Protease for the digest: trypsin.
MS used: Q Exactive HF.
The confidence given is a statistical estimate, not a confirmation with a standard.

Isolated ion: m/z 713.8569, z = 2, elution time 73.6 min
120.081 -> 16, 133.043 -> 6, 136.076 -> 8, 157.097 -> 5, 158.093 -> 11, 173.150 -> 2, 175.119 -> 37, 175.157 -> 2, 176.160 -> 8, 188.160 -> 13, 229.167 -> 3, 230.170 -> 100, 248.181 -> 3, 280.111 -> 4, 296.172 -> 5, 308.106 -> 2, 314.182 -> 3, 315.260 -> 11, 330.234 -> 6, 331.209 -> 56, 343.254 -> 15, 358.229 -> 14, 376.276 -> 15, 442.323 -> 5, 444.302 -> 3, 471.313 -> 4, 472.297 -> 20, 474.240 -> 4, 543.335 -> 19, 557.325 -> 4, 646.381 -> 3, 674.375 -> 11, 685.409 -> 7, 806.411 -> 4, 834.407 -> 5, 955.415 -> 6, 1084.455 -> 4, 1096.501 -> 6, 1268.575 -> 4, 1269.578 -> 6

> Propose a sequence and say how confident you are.
(tmt)-LEAMC(cam)FDGVR
Reliability: almost certain

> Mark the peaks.
175.119 y1 +R
331.209 y3 +GV
955.415 y8
1084.455 y9 +E
343.254 b1 +(tmt)-L
472.297 b2 +E
543.335 b3 +A
674.375 b4 +M
834.407 b5 +C(cam)
1096.501 b7 +FD
158.093 y1-NH3
314.182 y3-NH3
315.260 a1
444.302 a2
646.381 a4
806.411 a5
157.097 internal GV
280.111 internal C(cam)F-CO
308.106 internal C(cam)F
120.081 imm. F
133.043 imm. C(cam)
230.170 tag ion